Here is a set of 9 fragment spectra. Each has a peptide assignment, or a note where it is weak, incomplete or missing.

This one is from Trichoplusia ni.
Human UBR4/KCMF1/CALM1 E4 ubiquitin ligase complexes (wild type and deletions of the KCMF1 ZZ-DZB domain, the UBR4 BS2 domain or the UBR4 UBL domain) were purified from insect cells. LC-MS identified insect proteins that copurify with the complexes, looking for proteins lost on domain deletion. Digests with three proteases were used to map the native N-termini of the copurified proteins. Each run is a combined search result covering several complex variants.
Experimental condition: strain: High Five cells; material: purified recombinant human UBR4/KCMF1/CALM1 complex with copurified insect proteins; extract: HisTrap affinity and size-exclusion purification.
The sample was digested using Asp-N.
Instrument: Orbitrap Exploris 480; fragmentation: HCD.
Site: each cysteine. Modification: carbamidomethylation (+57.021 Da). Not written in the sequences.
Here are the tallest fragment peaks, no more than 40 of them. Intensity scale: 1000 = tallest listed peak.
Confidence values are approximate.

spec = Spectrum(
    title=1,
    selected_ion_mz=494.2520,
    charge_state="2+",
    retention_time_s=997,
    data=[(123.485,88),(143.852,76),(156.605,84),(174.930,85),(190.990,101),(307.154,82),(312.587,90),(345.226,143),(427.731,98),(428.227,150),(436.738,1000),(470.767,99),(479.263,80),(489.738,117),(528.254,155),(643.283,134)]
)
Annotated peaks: y3 (345.226), y7^2 (436.738), b5 (643.283), y7-18^2 (427.731), y7-17^2 (428.227), int(QRNE) (528.254)
Peptide call: DQRNELRG 0.55; else none of these 0.45

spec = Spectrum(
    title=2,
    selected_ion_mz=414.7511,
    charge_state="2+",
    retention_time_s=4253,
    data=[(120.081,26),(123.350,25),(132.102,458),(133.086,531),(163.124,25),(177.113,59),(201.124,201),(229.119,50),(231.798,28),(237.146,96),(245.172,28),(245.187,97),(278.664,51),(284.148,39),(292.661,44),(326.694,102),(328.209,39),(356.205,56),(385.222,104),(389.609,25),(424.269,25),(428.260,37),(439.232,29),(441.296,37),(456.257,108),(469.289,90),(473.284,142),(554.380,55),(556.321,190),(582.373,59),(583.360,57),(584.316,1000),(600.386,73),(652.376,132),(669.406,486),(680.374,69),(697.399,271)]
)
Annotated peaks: y1 (132.102), y2 (245.187), y5 (600.386), b2 (229.119), b3 (385.222), b4 (456.257), b5 (584.316), b5^2 (292.661), b6 (697.399), y5-17 (583.360), b4-17 (439.232), b5-17^2 (284.148), b6-17 (680.374), a2 (201.124), a4 (428.260), a5 (556.321), a6 (669.406), int(RAQ) (356.205), int(LRAQ) (469.289)
Peptide call: DLRAQLL 0.80; else none of these 0.20

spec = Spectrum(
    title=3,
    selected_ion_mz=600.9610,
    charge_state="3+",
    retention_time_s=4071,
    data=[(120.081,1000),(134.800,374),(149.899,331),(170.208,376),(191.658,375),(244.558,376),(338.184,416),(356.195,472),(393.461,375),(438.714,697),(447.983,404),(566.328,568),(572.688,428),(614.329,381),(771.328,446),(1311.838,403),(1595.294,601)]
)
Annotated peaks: y3 (356.195), y5 (566.328), b5 (614.329), b7^2 (438.714), y3-18 (338.184), imm. F (120.081)
Peptide call: DRKVDFDETEPLHSI 0.90

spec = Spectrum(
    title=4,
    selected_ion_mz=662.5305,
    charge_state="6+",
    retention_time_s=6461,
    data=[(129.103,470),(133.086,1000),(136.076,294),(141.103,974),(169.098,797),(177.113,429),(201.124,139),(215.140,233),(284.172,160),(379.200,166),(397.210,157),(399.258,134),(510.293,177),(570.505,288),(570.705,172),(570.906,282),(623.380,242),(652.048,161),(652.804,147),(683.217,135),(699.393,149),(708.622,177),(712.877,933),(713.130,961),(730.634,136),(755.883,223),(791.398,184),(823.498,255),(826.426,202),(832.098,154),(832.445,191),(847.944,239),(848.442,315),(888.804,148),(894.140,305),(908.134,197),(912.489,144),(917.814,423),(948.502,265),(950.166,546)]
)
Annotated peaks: nothing assigned
Peptide call: unidentified

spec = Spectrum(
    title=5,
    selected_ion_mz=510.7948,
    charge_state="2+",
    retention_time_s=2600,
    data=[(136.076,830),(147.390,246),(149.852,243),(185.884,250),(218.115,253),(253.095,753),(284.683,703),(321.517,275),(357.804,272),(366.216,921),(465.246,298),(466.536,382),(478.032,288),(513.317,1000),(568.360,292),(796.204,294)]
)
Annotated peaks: y2 (218.115), b2 (253.095), b4 (465.246)
Peptide call: DHIVLPKQA 0.45; else none of these 0.55

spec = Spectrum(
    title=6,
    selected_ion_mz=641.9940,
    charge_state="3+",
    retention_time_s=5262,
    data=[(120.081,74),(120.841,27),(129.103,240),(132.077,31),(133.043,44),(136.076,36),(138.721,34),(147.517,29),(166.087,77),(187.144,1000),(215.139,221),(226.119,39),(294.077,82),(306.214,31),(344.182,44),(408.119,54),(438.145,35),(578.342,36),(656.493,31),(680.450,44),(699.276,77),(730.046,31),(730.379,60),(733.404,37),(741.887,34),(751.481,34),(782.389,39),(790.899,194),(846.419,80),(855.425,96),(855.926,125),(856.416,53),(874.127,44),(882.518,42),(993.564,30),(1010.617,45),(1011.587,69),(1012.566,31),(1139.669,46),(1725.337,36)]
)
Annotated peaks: nothing assigned
Peptide call: not identified

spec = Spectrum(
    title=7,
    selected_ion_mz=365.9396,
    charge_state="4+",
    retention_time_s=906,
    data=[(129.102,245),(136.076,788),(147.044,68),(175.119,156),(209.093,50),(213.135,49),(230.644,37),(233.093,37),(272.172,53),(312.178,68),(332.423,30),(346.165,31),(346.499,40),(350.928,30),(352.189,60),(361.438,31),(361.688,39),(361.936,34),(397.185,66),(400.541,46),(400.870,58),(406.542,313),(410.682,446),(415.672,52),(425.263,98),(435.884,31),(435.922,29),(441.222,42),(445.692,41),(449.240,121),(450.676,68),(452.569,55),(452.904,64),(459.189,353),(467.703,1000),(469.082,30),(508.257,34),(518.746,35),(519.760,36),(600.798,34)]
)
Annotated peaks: y1 (175.119), y2 (312.178), y3 (425.263), y3^2 (213.135), y8^3 (352.189), y9^3 (406.542), y10^3 (449.240), b8^2 (518.746), b8^3 (346.165), y9-17^2 (600.798), precursor-18^4 (361.438), precursor-17^4 (361.688), imm. Y (136.076), b8^3 13C (346.499), precursor-17^4 13C (361.936)
Peptide call: DKYSRRDDLHR 0.95

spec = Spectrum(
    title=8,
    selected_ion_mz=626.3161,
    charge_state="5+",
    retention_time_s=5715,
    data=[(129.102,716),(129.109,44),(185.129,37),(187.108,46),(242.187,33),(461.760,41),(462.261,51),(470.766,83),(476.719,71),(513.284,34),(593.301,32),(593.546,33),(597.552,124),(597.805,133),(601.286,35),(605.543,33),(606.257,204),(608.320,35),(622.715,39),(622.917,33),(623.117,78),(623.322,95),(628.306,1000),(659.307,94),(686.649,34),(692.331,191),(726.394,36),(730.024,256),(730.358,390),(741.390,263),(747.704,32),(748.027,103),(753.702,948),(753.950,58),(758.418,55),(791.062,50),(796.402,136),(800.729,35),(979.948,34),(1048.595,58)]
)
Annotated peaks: y7^2 (476.719), y10^2 (606.257), y17^3 (659.307), y18^3 (692.331), y19^3 (730.024), y20^3 (753.702), y21^3 (796.402), b4 (513.284), b5 (628.306), b6 (741.390), b8^2 (470.766), y17-17^2 (979.948), b8-18^2 (461.760), precursor-18^5 (622.715), precursor-17^5 (622.917), int(AL) (185.129), int(VS) (187.108), int(IK) (242.187), precursor-17^5 13C (623.117), precursor-17^5 13C2 (623.322), y19^3 13C (730.358)
Peptide call: (ac)-SRQVDIKALVSHIVRGDGSDRCRICMG 0.90

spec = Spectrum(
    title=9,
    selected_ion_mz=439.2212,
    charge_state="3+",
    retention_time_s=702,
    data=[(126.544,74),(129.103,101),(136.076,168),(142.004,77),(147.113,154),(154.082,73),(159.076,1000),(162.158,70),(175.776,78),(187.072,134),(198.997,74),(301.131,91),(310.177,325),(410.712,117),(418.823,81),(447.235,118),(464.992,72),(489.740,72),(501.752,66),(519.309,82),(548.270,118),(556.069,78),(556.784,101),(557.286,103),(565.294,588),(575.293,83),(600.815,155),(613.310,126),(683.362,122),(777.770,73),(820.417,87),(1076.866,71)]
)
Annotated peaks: y1 (147.113), y2 (310.177), y3 (447.235), y4 (575.293), y9^2 (565.294), y10^2 (600.815), b2 (187.072), b6 (613.310), y1-18 (129.103), y4-18 (557.286), y9-17^2 (556.784), a2 (159.076), int(HY) (301.131), imm. Y (136.076)
Peptide call: DAARAQQQHYK 0.99